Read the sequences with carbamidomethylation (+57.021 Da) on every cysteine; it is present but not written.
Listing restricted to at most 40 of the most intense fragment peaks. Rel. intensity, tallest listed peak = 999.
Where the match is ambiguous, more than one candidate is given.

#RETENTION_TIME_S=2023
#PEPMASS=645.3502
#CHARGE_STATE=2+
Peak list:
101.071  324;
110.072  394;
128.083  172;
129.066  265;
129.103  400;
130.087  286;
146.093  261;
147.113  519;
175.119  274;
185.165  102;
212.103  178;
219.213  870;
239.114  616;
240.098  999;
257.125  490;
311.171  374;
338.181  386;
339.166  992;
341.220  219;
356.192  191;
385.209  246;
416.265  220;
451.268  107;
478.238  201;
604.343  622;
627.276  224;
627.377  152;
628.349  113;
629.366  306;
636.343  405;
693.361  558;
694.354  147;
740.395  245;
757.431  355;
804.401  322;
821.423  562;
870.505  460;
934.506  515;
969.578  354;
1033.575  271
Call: QQVIQTQM[+15.9949]AVK - firm
Calculated monoisotopic mass: 1288.6809 Da
Bond coverage: 5 of 10
Measured neutral mass: 1288.686 Da
Matched peaks:
101.071	a1
129.103	y1-H2O
130.087	y1-NH3
147.113	y1
239.114	b2-H2O
240.098	b2-NH3
257.125	b2
338.181	b3-H2O
339.166	b3-NH3
341.220	internal QVI
356.192	b3
451.268	b4-H2O
629.366	y6-CH4SO
636.343	precursor-H2O++
693.361	y6
804.401	y7-NH3
821.423	y7
870.505	y8-CH4SO
934.506	y8
969.578	y9-CH4SO
1033.575	y9

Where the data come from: Species: Drosophila melanogaster. The sample: material: flight muscle. Digested with trypsin. Note that the data were acquired on Q Exactive HF with HCD fragmentation.